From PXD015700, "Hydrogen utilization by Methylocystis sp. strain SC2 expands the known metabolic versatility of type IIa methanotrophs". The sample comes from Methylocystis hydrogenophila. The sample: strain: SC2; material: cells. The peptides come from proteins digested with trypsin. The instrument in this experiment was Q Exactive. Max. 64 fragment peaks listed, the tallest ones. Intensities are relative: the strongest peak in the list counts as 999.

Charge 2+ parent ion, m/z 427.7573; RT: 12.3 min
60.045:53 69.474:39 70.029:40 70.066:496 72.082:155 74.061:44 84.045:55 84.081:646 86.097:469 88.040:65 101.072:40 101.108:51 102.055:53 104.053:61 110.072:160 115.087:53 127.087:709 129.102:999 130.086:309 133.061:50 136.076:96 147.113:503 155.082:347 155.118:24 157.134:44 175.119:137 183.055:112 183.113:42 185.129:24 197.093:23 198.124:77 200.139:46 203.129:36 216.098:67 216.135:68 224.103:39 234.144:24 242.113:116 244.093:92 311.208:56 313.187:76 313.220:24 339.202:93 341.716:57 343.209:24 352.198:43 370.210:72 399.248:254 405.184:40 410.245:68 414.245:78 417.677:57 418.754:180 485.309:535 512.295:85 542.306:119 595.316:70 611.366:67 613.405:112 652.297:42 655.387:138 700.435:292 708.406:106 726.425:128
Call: GPSKPAGLK
Probability correct: 0.60
Not ruled out: GPSKPAGIK, 0.35
I/L variants: identical fragment masses.
Measured neutral mass: 853.500 Da
Assigned peaks (top candidate):
S immonium: 60.045
P immonium: 70.066
K-NH3 immonium: 84.081
L/I immonium: 86.097
K immonium: 101.108
a2: 127.087
y1-H2O: 129.102
y1-NH3: 130.086
y1: 147.113
b2: 155.082
SK-H2O internal: 198.124
SK internal: 216.135
b3-H2O: 224.103
b3: 242.113
PSK internal: 313.187
PAGL internal: 339.202
y7-H2O 2+: 341.716
b4-H2O: 352.198
b4: 370.210
y8 2+: 399.248
precursor-H2O 2+: 418.754
y5: 485.309
b7: 595.316
y6: 613.405
y7: 700.435
b8: 708.406